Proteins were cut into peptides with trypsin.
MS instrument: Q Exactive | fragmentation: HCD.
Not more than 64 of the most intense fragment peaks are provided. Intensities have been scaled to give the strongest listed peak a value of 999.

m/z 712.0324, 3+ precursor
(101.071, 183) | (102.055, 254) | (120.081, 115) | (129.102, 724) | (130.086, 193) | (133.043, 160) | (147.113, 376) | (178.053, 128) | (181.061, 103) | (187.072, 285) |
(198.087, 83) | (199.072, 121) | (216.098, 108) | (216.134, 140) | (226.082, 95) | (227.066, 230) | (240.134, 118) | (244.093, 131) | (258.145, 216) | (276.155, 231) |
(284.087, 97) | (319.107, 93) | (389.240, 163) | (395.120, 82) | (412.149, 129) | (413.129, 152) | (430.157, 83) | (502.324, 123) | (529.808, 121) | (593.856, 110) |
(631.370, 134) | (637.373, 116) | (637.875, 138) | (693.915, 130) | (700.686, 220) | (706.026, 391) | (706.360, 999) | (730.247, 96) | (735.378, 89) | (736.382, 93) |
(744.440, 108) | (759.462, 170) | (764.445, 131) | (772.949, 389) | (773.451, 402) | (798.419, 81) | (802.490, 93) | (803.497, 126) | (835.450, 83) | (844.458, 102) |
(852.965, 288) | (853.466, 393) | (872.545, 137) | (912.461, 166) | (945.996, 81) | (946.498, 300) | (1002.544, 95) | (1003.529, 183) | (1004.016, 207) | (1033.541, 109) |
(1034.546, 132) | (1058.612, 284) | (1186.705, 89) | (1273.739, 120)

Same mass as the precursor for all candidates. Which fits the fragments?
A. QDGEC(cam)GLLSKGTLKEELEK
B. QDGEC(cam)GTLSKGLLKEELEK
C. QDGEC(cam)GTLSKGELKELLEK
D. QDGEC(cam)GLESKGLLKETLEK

C - QDGEC(cam)GTLSKGELKELLEK.

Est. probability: 0.99
Matched peaks:
m/z 101.071: a1
m/z 102.055: imm E
m/z 129.102: y1-18
m/z 130.086: y1-17
m/z 133.043: imm C(cam)
m/z 147.113: y1
m/z 187.072: internal-GE
m/z 216.098: a2
m/z 216.134: internal-SK
m/z 226.082: b2-18
m/z 227.066: b2-17
m/z 244.093: b2
m/z 258.145: y2-18
m/z 276.155: y2
m/z 284.087: b3-17
m/z 319.107: internal-C(cam)GT
m/z 389.240: y3
m/z 412.149: b4-18
m/z 413.129: b4-17
m/z 430.157: b4
m/z 502.324: y4
m/z 529.808: y9^2+
m/z 593.856: y10^2+
m/z 631.370: y5
m/z 637.373: y11^2+
m/z 637.875: y11^2+ isotope
m/z 693.915: y12^2+
m/z 706.026: p-18^3+
m/z 706.360: p-17^3+
m/z 730.247: b7-18
m/z 744.440: y13^2+
m/z 759.462: y6
m/z 772.949: y14^2+
m/z 773.451: y14^2+ isotope
m/z 844.458: y15-17^2+
m/z 852.965: y15^2+
m/z 853.466: y15^2+ isotope
m/z 872.545: y7
m/z 945.996: y17^2+
m/z 1058.612: y9
m/z 1186.705: y10
m/z 1273.739: y11